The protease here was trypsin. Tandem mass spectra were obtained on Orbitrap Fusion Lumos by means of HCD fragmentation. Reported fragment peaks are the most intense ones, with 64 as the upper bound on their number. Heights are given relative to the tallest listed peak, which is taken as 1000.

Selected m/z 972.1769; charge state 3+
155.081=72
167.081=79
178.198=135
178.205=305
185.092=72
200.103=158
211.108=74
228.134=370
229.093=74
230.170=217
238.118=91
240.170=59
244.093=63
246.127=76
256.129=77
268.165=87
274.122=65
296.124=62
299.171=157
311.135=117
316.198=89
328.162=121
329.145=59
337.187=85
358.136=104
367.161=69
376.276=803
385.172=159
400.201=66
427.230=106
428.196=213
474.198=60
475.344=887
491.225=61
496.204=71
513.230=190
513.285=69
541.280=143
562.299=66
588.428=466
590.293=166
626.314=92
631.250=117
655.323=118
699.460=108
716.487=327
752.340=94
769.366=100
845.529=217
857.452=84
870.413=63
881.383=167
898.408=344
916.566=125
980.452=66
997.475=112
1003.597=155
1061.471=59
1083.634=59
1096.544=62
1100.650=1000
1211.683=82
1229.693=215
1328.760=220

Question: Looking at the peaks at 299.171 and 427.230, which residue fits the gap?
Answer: The difference is 128.059, which corresponds to glutamine (Q), residue mass 128.059.

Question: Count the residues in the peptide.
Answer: 24 residues long.

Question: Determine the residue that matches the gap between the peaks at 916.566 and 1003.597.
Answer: Taking the difference yields 87.031, in agreement with serine (S), residue mass 87.032.

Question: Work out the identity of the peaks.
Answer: 155.081 internal-PG | 167.081 internal-PS-H2O | 185.092 internal-PS | 200.103 internal-QA | 211.108 b2-NH3 | 228.134 b2 | 229.093 internal-NN | 230.170 intact tag | 238.118 internal-PSA-H2O | 244.093 internal-NE | 246.127 internal-IC(+57.02)-CO | 256.129 internal-PSA | 268.165 internal-PGI | 274.122 internal-IC(+57.02) | 299.171 b3 | 311.135 internal-AEQ-H2O | 328.162 internal-QAQ | 329.145 internal-AEQ | 358.136 internal-NNE | 376.276 y1 | 385.172 internal-EPSA | 427.230 b4 | 428.196 internal-PGIC(+57.02) | 475.344 y2 | 491.225 internal-QAQY | 513.230 internal-PSAEQ | 541.280 internal-PGIC(+57.02)I | 562.299 a5 | 588.428 y3 | 590.293 b5 | 626.314 internal-PSAEQI | 655.323 internal-PGIC(+57.02)IN | 699.460 y4-NH3 | 716.487 y4 | 845.529 y5 | 857.452 b8 | 916.566 y6 | 1003.597 y7 | 1083.634 y8-NH3 | 1100.650 y8 | 1211.683 y9-H2O | 1229.693 y9 | 1328.760 y10

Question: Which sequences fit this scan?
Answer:
  VQAQYPGIC(+57.02)INNEVVEPSAEQIVK(+229.16) (prob. 99%)

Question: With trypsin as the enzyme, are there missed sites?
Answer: There are none.

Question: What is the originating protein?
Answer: Histamine N-methyltransferase (Hnmt, Q91VF2), residues 74 to 97.

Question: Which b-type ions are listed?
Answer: b2, b3, b4, b5 and b8.